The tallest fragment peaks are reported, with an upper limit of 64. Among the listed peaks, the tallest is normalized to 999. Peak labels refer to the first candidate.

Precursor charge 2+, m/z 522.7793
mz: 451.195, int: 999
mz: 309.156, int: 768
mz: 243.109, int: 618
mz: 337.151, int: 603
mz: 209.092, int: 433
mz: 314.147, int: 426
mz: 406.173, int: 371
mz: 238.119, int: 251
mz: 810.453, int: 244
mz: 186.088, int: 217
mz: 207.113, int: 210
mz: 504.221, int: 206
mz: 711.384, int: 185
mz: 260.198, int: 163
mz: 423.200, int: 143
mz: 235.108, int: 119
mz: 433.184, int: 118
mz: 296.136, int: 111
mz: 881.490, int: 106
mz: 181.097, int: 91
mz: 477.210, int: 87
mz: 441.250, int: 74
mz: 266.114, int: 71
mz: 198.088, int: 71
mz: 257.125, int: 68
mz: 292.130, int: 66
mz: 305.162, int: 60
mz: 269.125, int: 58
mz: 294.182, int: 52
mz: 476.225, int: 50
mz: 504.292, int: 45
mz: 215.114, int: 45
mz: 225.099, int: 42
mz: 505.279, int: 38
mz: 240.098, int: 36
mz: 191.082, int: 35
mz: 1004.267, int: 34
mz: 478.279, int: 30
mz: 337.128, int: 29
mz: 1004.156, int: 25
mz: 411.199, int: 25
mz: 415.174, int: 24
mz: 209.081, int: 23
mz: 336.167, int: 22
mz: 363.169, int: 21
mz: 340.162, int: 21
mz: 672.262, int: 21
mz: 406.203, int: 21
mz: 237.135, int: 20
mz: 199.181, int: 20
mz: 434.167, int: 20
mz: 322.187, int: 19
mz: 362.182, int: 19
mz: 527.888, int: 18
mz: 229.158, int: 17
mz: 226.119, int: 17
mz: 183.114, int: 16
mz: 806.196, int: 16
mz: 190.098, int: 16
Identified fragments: {"294.18": "y2 +FK", "441.25": "y3 +F", "711.38": "y6 +GNV", "810.45": "y7 +V", "881.49": "y8 +A", "235.11": "b2 +YA", "207.11": "a2"}
Peptide candidates:
1. YAVGNVFFK - fairly confident
Modifications: none | Molecular formula: C52H73N11O12 | Calculated monoisotopic mass: 1043.5440 Da | Error: +0.0 ppm | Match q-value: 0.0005 | Organism: Saccharomyces cerevisiae

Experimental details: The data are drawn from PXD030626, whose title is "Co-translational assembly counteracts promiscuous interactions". The specimen is from Saccharomyces cerevisiae. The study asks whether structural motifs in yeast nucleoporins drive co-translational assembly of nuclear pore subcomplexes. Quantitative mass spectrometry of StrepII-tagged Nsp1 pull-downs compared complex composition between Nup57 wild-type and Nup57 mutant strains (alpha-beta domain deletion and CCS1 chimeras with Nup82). Sample conditions: material: affinity pull-down eluate. Cleavage enzyme: trypsin. These spectra were measured on Orbitrap Fusion Lumos. Fragments with a clear isotope pattern were recalculated as singly charged ions.